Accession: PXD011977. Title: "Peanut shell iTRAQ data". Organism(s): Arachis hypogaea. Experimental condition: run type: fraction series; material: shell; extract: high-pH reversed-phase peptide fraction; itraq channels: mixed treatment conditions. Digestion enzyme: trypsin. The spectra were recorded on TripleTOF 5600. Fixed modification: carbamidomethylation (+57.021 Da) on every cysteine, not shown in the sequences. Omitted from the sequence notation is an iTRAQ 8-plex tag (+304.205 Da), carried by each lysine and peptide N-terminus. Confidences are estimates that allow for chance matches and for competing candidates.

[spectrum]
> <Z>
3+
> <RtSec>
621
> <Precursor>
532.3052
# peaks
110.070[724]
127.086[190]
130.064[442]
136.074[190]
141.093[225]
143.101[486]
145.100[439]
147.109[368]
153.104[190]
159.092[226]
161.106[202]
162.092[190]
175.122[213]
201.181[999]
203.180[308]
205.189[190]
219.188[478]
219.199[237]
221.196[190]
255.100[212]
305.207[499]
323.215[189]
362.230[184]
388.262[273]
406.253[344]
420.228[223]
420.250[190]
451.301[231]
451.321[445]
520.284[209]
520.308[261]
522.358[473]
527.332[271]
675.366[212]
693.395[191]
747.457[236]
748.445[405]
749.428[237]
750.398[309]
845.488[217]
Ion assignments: {"immonium W": 159.092, "b1": 406.253, "y1": 451.321, "y2": 522.358, "b3-H2O": 675.366, "b3": 693.395, "y4": 748.445, "b4": 750.398, "y5": 845.488}
Candidate: TWTGPPEAK, probability 0.99
PTMs: only the fixed ones
Chemical formula: C59[13C]14H115N17[15N]2O20
Cleavages seen: 6 of 8
Measured neutral mass: 1593.894 Da
Order not shown by the fragments: W2-T3, P6-E7